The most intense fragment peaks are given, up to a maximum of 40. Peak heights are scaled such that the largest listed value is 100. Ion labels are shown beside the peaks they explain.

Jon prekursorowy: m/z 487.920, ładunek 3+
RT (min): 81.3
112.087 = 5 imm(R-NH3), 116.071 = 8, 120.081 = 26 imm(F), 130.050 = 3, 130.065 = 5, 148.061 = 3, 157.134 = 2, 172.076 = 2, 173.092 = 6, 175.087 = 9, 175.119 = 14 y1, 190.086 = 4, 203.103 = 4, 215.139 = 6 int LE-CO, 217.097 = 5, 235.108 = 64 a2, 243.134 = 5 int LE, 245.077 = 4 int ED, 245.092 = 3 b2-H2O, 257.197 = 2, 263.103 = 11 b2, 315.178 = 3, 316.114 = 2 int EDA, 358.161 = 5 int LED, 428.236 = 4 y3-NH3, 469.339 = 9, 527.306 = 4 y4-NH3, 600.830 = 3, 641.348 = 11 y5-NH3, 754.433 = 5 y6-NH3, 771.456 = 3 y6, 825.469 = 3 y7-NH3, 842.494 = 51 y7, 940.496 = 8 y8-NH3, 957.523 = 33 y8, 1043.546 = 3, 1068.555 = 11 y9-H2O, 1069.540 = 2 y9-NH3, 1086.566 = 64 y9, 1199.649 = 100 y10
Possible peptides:
  DFLEDALNVNRR (99%)
Calculated mass: 1460.7372 Da
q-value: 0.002

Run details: Digested with trypsin. The mass spectrometer was Q Exactive.